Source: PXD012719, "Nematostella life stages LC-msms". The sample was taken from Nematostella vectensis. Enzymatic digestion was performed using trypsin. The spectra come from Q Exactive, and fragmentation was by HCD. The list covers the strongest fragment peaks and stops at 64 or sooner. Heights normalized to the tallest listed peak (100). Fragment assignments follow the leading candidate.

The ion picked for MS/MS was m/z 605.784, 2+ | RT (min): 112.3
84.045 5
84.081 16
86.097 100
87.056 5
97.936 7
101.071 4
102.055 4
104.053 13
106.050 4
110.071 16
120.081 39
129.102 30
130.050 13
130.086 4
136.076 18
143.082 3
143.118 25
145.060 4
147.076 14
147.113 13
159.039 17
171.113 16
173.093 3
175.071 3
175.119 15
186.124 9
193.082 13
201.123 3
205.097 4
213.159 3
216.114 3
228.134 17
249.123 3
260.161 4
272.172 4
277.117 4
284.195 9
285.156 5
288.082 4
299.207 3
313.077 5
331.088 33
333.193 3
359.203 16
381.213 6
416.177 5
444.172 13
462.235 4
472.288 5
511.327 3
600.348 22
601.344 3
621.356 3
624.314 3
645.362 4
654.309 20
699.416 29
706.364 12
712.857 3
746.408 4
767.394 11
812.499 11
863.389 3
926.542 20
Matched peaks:
106.050,y_1 +S
193.082,y_2 +S
654.309,y_6
767.394,y_7 +L
159.039,b_1 +(+43.01)-D
331.088,b_3 +GD
444.172,b_4 +L
175.071,y_2-H2O
313.077,b_3-H2O
416.177,a_4
284.195,internal LLG
299.207,internal LGK
333.193,internal GKF
462.235,internal GKFE
84.045,Imm-E-H2O
84.081,Imm-K-NH3
86.097,Imm-L/I
102.055,Imm-E
120.081,Imm-F
Peptide: (+43.01)-DGDLLGKFESS
Estimated probability: 90%
Mods: carbamylation on the N-terminus
Chemical formula: C51H79N13O21
Cleavages seen: 6 of 10
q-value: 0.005
Neutral mass: 1209.553 Da
Stretches of unproven order: G2-D3, G6-E9